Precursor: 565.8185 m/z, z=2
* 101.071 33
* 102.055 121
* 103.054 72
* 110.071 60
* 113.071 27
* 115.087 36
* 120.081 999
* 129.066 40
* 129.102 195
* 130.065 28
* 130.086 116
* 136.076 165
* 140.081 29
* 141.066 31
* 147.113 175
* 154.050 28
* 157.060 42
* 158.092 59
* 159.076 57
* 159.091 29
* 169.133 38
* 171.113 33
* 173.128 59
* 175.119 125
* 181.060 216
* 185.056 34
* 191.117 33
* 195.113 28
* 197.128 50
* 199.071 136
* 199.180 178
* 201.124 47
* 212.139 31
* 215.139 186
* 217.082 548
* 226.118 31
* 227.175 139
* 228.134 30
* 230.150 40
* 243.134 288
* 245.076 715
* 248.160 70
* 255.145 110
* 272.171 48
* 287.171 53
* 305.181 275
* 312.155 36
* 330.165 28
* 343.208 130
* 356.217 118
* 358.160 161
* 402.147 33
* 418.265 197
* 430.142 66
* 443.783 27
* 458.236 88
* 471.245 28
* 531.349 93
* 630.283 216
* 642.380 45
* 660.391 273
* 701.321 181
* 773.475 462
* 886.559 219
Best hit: DEILEIIGTK (0.99)
Modified residues: none
Formula: C50H87N11O18
Calculated monoisotopic mass: 1129.6231 Da
Error: -0.5 ppm
Intensity explained: 59%
Protein: Density-regulated protein (Bm14035, A0A0K0J012)
Organism: Brugia malayi
Stretches of unproven order: D1-E2
Marked peaks: 147.113 is y1, 248.160 is y2, 305.181 is y3, 418.265 is y4, 531.349 is y5, 660.391 is y6, 773.475 is y7, 886.559 is y8, 443.783 is y8++, 245.076 is b2, 358.160 is b3, 471.245 is b4, 129.102 is y1-H2O, 130.086 is y1-NH3, 230.150 is y2-H2O, 287.171 is y3-H2O, 642.380 is y6-H2O, 217.082 is a2, 330.165 is a3, 141.066 is GT-H2O internal, 159.076 is GT internal, 171.113 is IG internal, 199.180 is IL-CO internal, 215.139 is EI-CO internal, 227.175 is IL internal, 243.134 is EI internal, 356.217 is EIL internal, 102.055 is imm(E)

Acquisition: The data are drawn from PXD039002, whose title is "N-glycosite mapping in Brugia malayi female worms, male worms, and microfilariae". Taxon: Brugia malayi. Sample details: material: microfilariae; time: microfilariae; treatment: PNGase F deglycosylation in 18O water; extract: total tryptic peptides (no enrichment). Proteins were cut into peptides with trypsin. Recorded with HCD fragmentation (instrument: Q Exactive).